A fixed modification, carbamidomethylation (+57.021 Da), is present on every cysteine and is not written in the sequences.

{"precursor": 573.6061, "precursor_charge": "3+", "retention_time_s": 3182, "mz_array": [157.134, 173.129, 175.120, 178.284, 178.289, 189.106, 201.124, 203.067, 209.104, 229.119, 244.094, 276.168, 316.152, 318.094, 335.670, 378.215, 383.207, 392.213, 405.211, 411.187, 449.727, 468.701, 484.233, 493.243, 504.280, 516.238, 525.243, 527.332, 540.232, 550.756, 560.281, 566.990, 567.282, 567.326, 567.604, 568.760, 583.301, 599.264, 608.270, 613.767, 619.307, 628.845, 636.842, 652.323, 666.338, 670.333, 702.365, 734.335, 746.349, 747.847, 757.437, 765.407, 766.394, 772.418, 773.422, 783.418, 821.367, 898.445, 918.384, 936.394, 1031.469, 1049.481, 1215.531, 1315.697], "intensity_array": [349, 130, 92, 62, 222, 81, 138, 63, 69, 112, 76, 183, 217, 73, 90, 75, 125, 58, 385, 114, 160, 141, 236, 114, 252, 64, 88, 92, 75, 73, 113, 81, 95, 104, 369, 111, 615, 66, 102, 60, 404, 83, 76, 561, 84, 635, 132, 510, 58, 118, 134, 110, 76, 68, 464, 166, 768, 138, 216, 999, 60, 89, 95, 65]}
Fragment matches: [(175.120, "y1"), (276.168, "y2"), (405.211, "y3"), (504.280, "y4"), (619.307, "y5"), (734.335, "y6"), (821.367, "y7"), (411.187, "y7 2+"), (936.394, "y8"), (468.701, "y8 2+"), (1049.481, "y9"), (525.243, "y9 2+"), (568.760, "y10 2+"), (209.104, "b2"), (484.233, "b5"), (583.301, "b6"), (670.333, "b7"), (335.670, "b7 2+"), (783.418, "b8"), (392.213, "b8 2+"), (898.445, "b9"), (449.727, "b9 2+"), (493.243, "b10 2+"), (550.756, "b11 2+"), (1215.531, "b12"), (608.270, "b12 2+"), (918.384, "y8-H2O"), (1031.469, "y9-H2O"), (516.238, "y9-H2O 2+"), (652.323, "b7-H2O"), (765.407, "b8-H2O"), (383.207, "b8-H2O 2+"), (599.264, "b12-H2O 2+"), (567.604, "prec-H2O 3+"), (173.129, "internal-SL-CO"), (201.124, "internal-SL"), (203.067, "internal-DS"), (229.119, "internal-LD"), (316.152, "internal-SLD"), (318.094, "internal-DSD")]
Proposed peptide: AHGFAVSLDSDDVETR, confident, 99%
PTMs: none
Chemical formula: C72H111N21O28
Calculated monoisotopic mass: 1717.7907 Da
Explained intensity: 76%
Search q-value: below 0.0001
From protein: Uncharacterized HTH-type transcriptional regulator YciT (yciT, P76034)
Location: 50-65

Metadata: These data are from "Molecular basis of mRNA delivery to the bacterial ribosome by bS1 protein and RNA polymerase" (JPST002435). This sample is of Escherichia coli origin. Conditions of this sample: fraction: peptide SEC fraction 10. Protein cleavage by trypsin. Peptides were fragmented with HCD and the spectra were recorded on Orbitrap Fusion Lumos.